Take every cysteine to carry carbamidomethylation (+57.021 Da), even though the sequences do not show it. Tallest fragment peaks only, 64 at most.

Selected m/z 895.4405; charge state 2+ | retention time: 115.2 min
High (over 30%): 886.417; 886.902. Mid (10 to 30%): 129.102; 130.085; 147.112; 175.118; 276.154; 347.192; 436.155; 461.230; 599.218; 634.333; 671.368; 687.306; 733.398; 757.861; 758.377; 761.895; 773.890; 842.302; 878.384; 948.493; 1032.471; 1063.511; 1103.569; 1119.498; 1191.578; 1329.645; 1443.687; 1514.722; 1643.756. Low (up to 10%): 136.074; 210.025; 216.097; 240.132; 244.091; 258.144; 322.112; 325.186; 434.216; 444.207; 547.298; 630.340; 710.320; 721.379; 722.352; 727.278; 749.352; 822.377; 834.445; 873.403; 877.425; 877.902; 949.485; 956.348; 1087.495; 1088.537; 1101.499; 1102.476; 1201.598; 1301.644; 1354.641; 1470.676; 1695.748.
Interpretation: NEGTERPFTSPLNAEK
Reliability: 99%
Lower-ranked matches: nothing close
PTMs: none
Theoretical neutral mass: 1788.8642 Da
Intensity explained: 47%
Cleavages seen: 9 of 15
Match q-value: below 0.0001
Matched peaks: prec-H2O^2 886.42, y_14^2 773.89, y_1 147.11, b_10 1119.50, b_12 1329.65, y_1-H2O 129.10, b_14^2 757.86, y_3 347.19, y_6 671.37, y_4 461.23, b_15 1643.76, y_2 276.15, b_14 1514.72, y_10 1103.57, b_6 687.31, b_9 1032.47, b_13 1443.69, y_1-NH3 130.09, y_2-H2O 258.14, b_2 244.09, y_11^2 630.34, a_2 216.10, a_12 1301.64, int. PLN 325.19, b_15^2 822.38, b_14-NH3^2 749.35, b_13^2 722.35, y_4-NH3 444.21, b_10-H2O 1101.50, b_10-NH3 1102.48

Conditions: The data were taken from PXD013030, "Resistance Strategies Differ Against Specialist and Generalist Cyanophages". Sample details: organism: Synechococcus; treatment: cyanophage infection. Digestion of the proteins employed trypsin. MS/MS on Q Exactive, fragmentation by HCD.